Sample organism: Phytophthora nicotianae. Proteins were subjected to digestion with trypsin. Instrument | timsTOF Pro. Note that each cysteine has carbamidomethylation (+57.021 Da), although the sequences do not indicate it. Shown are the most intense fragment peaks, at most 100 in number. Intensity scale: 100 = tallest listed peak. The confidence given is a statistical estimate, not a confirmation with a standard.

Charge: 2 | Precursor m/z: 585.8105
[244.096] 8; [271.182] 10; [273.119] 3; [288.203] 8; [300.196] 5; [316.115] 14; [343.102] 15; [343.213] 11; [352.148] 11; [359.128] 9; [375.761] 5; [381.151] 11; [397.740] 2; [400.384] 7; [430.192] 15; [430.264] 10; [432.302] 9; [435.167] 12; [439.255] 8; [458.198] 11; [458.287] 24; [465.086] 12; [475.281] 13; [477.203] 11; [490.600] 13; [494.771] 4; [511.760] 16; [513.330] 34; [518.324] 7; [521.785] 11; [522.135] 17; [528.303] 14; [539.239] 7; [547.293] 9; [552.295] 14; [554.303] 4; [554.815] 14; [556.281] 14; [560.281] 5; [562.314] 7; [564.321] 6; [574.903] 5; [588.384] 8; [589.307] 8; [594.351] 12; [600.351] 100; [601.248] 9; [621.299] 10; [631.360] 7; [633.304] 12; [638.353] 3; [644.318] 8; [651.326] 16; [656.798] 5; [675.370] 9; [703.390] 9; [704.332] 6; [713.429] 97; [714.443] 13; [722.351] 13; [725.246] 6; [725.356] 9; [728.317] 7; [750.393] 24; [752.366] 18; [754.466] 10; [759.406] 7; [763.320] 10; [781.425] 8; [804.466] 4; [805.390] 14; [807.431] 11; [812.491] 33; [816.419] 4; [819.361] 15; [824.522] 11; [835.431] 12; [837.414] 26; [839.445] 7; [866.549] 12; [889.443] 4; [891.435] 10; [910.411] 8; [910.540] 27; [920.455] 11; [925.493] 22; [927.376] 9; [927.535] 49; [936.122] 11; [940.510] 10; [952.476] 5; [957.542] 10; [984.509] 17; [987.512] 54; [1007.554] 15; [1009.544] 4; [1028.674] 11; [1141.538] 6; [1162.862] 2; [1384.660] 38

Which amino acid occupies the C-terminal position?
Arginine (R).

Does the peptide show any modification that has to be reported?
No, there is none to report.

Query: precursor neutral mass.
Result 1169.606 Da; calc: (m/z − 1.00728) × 2.

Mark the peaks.
y3: 343.213
y6: 600.351
y7: 713.429
y8: 812.491
y9: 927.535
y10^2: 528.303
b2: 244.096
b3: 359.128
b4: 458.198
internal-VIS: 300.196

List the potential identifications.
{"DQDVISGLAPR": "99%"}

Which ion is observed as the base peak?
Peak at m/z 600.351, assigned y6: the last 6 residues (SGLAPR), charge 1+.